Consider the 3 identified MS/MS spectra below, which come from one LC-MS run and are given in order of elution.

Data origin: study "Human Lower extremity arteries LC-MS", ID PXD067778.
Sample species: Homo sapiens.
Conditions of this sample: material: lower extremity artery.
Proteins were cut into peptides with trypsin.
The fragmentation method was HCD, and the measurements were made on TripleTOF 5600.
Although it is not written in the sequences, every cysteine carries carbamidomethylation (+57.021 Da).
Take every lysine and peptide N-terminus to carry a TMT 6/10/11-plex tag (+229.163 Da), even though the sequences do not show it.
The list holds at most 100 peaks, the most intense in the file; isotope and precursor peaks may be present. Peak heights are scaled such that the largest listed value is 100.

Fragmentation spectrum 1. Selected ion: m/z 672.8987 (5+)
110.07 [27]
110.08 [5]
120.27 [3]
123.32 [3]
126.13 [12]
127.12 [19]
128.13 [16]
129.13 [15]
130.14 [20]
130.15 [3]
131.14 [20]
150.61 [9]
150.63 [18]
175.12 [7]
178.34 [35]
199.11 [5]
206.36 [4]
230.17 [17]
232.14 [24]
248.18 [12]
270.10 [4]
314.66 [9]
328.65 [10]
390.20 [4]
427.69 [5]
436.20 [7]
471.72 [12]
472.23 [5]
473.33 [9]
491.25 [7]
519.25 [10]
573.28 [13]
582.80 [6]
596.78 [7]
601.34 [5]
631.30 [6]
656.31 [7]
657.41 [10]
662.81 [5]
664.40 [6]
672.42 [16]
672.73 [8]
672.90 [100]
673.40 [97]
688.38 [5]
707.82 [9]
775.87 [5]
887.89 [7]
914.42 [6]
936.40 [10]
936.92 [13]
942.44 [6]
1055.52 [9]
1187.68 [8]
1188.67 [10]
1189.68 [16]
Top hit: CEHSQALHCHPEACGPDATCVNRPDGR
Chance of being right: 99%
Also possible: none
Elemental formula: C131[13C]4H211N46[15N]O46S4 | Intensity explained: 54% | Backbone bonds with an ion: 13 of 26 | Organism: Homo sapiens | Neutral mass: 3359.457 Da | Residues the ladder does not order: S4-Q5, C9-H10, E12-C14, G15-D17, A18-D25
Marked peaks: 175.12 y1, 232.14 y2, 573.28 y10++, 707.82 y13++, 472.23 y13+++, 887.89 y16++, 936.40 y17++, 390.20 b1, 519.25 b2, 656.31 b3, 328.65 b3++, 436.20 b5++, 942.44 b6, 471.72 b6++, 1055.52 b7, 596.78 b8++, 427.69 b5-NH3++, 491.25 a2, 672.90 precursor^5, 110.07 imm. H, 230.17 cleaved tag, 126.13 reporter ion, 127.12 reporter ion, 128.13 reporter ion, 129.13 reporter ion, 130.14 reporter ion, 131.14 reporter ion

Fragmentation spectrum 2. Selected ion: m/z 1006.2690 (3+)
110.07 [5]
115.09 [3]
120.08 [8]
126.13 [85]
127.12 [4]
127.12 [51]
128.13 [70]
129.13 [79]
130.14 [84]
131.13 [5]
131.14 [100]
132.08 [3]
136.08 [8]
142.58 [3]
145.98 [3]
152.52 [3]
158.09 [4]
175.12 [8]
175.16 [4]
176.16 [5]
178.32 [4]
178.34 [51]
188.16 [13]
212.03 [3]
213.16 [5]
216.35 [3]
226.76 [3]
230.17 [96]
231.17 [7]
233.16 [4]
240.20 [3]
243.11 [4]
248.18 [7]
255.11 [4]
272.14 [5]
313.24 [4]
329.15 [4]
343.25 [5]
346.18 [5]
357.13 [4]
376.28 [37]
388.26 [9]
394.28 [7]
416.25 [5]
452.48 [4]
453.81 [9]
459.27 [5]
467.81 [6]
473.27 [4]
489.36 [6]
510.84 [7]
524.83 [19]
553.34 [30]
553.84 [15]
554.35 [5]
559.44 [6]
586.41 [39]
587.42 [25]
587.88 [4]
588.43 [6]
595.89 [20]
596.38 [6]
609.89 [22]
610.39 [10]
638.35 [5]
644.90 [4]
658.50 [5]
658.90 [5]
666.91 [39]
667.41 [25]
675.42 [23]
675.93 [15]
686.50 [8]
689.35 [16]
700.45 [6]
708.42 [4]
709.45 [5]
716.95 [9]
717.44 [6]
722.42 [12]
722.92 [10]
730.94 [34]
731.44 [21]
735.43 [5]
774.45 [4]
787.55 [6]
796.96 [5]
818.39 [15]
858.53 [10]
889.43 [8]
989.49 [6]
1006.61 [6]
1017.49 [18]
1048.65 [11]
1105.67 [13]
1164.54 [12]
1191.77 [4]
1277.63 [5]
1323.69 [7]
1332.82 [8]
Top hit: KVTFNGLNQMIVIELGTNPLK
Chance of being right: 99%
Also possible: none
Elemental formula: C129[13C]12H237N30[15N]3O36S | Intensity explained: 67% | Backbone bonds with an ion: 12 of 20 | Organism: Homo sapiens | Neutral mass: 3015.785 Da | Residues the ladder does not order: K1-V2, M10-L15, G16-N18
Marked peaks: 376.28 y1, 489.36 y2, 586.41 y3, 858.53 y6, 686.50 b2, 787.55 b3, 394.28 b3++, 467.81 b4++, 1048.65 b5, 524.83 b5++, 1105.67 b6, 553.34 b6++, 609.89 b7++, 1332.82 b8, 666.91 b8++, 730.94 b9++, 722.42 b9-NH3++, 559.44 a1, 658.50 a2, 120.08 imm. F, 230.17 cleaved tag, 126.13 reporter ion, 127.12 reporter ion, 128.13 reporter ion, 129.13 reporter ion, 130.14 reporter ion, 131.14 reporter ion, 231.17 cleaved tag isotope, 553.84 b6++ isotope, 554.35 b6++ 2nd isotope, 610.39 b7++ isotope, 667.41 b8++ isotope, 722.92 b9-NH3++ isotope, 731.44 b9++ isotope
Apparently also in the isolation window: WGTDEAQFIYILGNR [z=2] - 175.12 y1, 346.18 y3, 459.27 y4, 473.27 b2, 689.35 b4, 818.39 b5, 889.43 b6, 1017.49 b7

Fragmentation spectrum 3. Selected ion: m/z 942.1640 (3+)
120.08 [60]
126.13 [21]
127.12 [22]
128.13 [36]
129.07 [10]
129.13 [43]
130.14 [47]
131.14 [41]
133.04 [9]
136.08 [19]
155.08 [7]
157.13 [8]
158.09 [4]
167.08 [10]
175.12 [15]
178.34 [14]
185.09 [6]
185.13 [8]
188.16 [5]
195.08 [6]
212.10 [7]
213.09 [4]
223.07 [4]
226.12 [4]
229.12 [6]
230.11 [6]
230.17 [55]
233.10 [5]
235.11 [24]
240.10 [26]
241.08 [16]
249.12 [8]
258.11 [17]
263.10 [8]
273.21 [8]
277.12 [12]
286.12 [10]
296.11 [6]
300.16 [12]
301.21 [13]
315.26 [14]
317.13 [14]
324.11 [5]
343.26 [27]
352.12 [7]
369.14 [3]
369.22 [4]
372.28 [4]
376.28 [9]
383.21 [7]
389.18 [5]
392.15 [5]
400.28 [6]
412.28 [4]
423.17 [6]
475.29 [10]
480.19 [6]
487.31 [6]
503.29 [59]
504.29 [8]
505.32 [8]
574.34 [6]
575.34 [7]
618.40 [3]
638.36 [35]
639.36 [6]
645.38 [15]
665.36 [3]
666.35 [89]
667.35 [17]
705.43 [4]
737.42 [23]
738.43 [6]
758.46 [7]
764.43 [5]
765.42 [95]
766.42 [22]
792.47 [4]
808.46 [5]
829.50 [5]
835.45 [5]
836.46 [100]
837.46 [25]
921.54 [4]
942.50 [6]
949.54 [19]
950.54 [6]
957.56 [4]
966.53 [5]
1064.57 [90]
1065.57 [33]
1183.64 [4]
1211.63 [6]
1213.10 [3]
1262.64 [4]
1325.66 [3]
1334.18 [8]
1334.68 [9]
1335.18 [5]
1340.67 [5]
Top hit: AVSTGLPHMIQELQNHIHDEGLR
Chance of being right: 90%
Also possible: none
Elemental formula: C119[13C]4H199N36[15N]O37S | Intensity explained: 28% | Backbone bonds with an ion: 7 of 22 | Organism: Homo sapiens | Neutral mass: 2823.470 Da | Residues the ladder does not order: T4-G5, P7-E12, L13-L22
Marked peaks: 175.12 y1, 666.35 y11++, 1213.10 y21++, 1262.64 y22++, 301.21 b1, 400.28 b2, 487.31 b3, 645.38 b5, 758.46 b6, 158.09 y1-NH3, 273.21 a1, 372.28 a2, 230.17 cleaved tag, 126.13 reporter ion, 127.12 reporter ion, 128.13 reporter ion, 129.13 reporter ion, 130.14 reporter ion, 131.14 reporter ion